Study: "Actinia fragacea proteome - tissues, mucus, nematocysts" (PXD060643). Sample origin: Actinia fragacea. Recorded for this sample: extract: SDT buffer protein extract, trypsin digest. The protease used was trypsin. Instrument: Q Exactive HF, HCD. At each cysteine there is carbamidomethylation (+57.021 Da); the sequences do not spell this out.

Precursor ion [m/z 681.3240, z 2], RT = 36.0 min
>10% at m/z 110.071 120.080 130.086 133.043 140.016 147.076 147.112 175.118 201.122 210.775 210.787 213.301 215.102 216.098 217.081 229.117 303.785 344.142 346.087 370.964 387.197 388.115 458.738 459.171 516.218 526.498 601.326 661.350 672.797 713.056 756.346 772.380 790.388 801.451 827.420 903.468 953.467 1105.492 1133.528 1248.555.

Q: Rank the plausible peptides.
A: IDDDIEGLNTEK
Estimated confidence: 99%
Not ruled out: none

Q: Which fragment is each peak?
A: 790.388 = y7, 1133.528 = y10, 661.350 = y6, 201.122 = a2, 459.171 = b4, 1248.555 = y11, 229.117 = b2, 346.087 = internal DDD, 147.112 = y1, 130.086 = y1-NH3, 772.380 = y7-H2O, 903.468 = y8, 344.142 = b3

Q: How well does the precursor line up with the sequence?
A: By calculation the m/z is 681.3252, which means an error of -1.7 ppm.

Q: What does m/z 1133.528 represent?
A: At m/z 1133.528 the ion is y10, which denotes the last 10 residues (DDIEGLNTEK), charge 1+.

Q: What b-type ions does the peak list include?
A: b2, b3 and b4.

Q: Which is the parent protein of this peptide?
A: Ankyrin repeat domain-containing protein 36B-like (LOC116300812, A0A6P8IFX8, Actinia tenebrosa), residues 566 to 577.